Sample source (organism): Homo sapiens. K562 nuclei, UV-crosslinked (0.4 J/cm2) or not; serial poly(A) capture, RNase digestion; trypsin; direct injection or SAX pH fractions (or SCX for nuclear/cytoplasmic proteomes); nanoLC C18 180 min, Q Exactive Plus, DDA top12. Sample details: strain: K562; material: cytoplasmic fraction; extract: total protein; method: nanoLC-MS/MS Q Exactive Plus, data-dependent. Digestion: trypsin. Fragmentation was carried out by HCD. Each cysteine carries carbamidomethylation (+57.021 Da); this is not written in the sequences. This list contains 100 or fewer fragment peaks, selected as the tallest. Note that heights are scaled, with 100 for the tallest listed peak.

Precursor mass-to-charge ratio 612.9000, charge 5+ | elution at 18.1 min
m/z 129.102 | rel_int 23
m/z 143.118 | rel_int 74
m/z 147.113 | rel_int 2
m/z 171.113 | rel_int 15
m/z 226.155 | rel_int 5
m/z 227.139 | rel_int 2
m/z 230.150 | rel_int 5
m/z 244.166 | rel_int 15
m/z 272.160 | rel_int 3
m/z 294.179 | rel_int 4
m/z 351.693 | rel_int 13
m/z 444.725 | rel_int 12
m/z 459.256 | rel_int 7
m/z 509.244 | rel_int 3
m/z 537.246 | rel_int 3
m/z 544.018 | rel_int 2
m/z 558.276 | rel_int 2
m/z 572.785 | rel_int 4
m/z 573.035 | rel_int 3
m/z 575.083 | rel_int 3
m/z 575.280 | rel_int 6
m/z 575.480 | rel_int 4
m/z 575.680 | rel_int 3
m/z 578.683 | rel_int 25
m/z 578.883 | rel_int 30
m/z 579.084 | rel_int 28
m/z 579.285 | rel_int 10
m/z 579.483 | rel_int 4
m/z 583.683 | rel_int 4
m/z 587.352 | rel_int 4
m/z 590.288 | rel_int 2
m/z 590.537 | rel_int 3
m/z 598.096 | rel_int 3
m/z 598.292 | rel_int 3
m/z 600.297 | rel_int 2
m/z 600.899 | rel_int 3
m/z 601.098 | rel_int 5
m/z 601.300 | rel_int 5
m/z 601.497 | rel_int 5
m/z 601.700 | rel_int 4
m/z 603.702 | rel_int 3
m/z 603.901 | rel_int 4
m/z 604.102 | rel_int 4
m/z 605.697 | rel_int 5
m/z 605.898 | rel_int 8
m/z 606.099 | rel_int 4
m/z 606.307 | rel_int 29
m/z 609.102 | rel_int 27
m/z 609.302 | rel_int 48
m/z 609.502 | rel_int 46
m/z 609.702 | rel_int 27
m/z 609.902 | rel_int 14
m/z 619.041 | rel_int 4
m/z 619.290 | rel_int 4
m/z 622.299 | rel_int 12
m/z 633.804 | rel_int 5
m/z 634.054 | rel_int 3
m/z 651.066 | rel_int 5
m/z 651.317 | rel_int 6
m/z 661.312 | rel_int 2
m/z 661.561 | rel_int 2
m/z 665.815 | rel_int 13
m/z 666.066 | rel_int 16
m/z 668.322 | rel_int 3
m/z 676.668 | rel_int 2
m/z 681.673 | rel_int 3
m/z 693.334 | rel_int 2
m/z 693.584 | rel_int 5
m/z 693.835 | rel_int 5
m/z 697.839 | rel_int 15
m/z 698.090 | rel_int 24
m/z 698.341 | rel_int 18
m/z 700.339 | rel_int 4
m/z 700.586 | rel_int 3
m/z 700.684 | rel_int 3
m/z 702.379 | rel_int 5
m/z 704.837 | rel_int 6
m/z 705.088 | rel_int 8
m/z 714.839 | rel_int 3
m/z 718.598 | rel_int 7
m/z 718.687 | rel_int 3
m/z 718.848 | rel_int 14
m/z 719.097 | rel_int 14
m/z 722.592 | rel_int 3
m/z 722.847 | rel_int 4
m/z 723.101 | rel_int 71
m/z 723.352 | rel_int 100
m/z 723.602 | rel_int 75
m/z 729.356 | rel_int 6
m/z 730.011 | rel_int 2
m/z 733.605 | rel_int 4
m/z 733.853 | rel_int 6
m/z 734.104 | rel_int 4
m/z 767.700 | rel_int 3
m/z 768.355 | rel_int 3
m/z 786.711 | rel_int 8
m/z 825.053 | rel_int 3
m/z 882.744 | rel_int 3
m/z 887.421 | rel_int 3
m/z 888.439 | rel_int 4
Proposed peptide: GITKEN(+0.98)EREGEKREEEKEGEDKSQPK (leaning); else GITKENEREGEKREEEKEGEDKSQPK with an M+1 precursor (doubtful)
Precursor neutral mass: 3059.464 Da
Assigned peaks (first sequence): y1-H2O (129.102) | a2 (143.118) | y1 (147.113) | b2 (171.113) | y2-H2O (226.155) | y2-NH3 (227.139) | y2 (244.166) | b3 (272.160) | y5++ (294.179) | y6++ (351.693) | y8++ (444.725) | y4 (459.256) | y9++ (509.244) | b10++ (558.276) | y24^5 (578.883) | y24^5 M+1 (579.084) | y24^5 M+2 (579.285) | y24^5 M+3 (579.483) | y5 (587.352) | y25^5 (601.497) | y25^5 M+1 (601.700) | y15+++ (606.307) | precursor-H2O^5 (609.302) | precursor-H2O^5 M+1 (609.502) | precursor-H2O^5 M+2 (609.702) | precursor-H2O^5 M+3 (609.902) | y17+++ (668.322) | y12-H2O++ (693.334) | y6 (702.379) | y8 (888.439)